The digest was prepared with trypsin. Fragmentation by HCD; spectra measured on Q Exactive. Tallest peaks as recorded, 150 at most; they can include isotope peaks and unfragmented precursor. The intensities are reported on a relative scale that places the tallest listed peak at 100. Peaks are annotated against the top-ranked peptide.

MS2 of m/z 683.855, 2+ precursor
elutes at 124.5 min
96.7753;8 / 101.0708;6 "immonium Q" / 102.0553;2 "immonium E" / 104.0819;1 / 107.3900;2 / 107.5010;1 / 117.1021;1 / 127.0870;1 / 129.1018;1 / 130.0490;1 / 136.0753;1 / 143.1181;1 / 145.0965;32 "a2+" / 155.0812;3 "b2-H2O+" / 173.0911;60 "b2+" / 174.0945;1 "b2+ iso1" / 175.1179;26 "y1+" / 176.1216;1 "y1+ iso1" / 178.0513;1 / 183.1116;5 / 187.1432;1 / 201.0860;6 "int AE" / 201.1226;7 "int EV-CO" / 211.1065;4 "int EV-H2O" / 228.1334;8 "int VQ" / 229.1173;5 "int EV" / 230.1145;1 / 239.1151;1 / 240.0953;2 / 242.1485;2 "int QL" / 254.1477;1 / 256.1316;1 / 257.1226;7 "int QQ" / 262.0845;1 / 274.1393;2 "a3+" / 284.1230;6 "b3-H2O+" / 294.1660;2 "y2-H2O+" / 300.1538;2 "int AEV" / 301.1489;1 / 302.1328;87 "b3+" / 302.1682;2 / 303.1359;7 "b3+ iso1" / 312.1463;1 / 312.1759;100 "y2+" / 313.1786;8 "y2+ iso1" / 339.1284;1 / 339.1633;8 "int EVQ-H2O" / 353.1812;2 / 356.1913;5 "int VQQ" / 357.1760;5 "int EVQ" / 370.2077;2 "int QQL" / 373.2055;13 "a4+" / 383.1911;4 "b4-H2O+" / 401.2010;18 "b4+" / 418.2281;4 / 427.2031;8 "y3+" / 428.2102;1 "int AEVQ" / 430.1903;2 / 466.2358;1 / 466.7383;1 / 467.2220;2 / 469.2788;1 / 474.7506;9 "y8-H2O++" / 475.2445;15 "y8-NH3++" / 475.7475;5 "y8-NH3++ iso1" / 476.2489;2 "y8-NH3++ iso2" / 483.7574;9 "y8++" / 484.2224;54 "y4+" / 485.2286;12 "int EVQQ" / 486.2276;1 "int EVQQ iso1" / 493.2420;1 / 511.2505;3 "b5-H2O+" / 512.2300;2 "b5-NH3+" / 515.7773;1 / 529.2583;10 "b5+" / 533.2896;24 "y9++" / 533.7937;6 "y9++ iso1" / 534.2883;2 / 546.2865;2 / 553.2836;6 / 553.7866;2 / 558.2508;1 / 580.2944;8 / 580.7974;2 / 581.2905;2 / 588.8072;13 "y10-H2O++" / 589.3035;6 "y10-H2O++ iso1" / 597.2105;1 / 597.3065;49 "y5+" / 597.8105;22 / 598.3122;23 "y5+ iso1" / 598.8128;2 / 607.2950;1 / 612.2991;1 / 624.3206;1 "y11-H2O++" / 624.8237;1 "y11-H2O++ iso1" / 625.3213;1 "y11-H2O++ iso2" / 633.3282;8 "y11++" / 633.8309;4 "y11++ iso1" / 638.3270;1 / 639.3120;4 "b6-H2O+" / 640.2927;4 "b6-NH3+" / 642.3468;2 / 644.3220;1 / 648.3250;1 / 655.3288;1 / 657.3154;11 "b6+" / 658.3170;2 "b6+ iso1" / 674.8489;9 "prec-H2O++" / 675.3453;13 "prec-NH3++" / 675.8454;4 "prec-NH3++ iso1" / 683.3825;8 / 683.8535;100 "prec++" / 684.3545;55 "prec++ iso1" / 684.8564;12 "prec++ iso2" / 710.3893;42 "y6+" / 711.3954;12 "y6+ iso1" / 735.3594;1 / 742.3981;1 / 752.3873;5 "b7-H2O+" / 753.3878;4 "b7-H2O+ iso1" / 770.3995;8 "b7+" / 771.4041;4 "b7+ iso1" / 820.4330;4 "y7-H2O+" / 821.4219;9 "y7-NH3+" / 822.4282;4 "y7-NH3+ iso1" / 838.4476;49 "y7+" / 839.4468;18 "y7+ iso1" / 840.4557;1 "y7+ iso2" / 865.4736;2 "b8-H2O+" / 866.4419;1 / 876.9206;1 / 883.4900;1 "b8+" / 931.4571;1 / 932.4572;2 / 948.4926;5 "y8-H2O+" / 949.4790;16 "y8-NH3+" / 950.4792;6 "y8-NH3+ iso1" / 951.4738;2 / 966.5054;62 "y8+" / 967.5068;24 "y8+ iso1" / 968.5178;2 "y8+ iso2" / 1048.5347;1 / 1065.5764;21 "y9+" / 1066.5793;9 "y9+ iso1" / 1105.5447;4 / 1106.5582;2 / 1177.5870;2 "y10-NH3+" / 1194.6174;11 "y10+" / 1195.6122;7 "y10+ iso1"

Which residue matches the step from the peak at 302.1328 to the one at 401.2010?
The match is valine (V): gap 99.0682, residue mass 99.0684.

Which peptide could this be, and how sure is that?
TAEVQQLLGDHR (99%)

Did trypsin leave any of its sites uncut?
No site was missed.

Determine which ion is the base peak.
m/z 312.1759 is y2+: the last 2 residues (HR), charge 1+.

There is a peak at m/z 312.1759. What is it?
Peak m/z 312.1759 -> y2+: the last 2 residues (HR), charge 1+.

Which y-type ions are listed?
y1, y2, y3, y4, y5, y6, y7, y8, y9, y10 and y11.